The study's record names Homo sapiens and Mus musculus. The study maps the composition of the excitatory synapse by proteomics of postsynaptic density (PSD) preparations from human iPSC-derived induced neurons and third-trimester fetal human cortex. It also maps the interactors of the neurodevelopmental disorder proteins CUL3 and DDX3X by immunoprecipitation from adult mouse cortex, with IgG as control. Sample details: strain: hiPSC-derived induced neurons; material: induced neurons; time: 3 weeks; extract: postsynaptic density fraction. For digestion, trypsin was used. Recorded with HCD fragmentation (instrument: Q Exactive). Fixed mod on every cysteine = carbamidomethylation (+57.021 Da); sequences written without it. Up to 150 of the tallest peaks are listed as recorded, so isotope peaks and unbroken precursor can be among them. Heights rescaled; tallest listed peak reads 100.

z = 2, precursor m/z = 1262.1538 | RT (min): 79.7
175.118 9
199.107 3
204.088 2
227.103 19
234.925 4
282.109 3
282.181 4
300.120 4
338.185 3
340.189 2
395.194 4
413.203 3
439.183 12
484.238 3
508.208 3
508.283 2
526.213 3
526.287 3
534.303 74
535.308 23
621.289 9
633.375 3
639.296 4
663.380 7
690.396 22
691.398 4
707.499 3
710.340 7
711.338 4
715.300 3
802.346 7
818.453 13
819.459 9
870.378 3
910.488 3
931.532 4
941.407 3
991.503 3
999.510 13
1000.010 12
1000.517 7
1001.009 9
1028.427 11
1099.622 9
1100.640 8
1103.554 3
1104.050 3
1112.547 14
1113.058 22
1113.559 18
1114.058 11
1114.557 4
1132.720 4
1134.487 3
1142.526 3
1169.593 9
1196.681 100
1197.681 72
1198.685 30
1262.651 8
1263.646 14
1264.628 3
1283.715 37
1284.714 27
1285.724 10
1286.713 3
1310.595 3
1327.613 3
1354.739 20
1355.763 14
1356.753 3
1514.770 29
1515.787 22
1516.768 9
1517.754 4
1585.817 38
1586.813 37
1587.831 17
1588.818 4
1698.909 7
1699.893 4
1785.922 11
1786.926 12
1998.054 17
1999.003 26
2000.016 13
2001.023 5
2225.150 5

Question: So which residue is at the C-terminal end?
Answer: Residue: arginine (R).

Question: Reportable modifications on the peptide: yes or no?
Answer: No modification to report.

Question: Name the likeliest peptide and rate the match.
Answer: VSLPEPDSIACASPPALQGVPVYR
ID confidence: near certain, 99%
Not ruled out: nothing close

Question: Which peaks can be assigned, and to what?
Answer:
175.118 → y(1)
199.107 → int(PE-CO)
227.103 → int(PE)
282.109 → int(PDS-H2O)
282.181 → b(3)-H2O
300.120 → int(PDS)
338.185 → y(2)
340.189 → int(LPE)
413.203 → int(PDSI)
439.183 → int(PEPD)
484.238 → int(PDSIA)
508.283 → b(5)-H2O
526.213 → int(PEPDS)
526.287 → b(5)
534.303 → y(4)
535.308 → y(4)+i
633.375 → y(5)
639.296 → int(PEPDSI)
690.396 → y(6)
691.398 → y(6)+i
818.453 → y(7)
819.459 → y(7)+i
931.532 → y(8)
991.503 → b(10)-H2O
999.510 → y(19)^2
1000.010 → y(19)^2+i
1000.517 → y(19)^2+2i
1099.622 → y(10)
1103.554 → y(21)-H2O^2
1104.050 → y(21)-H2O^2+i
1112.547 → y(21)^2
1113.058 → y(21)^2+i
1113.559 → y(21)^2+2i
1114.058 → y(21)^2+3i
1196.681 → y(11)
1197.681 → y(11)+i
1198.685 → y(11)+2i
1283.715 → y(12)
1284.714 → y(12)+i
1285.724 → y(12)+2i
1327.613 → b(13)
1354.739 → y(13)
1514.770 → y(14)
1585.817 → y(15)
1586.813 → y(15)+i
1698.909 → y(16)
1785.922 → y(17)
1786.926 → y(17)+i

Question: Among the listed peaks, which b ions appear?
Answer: b5 and b13.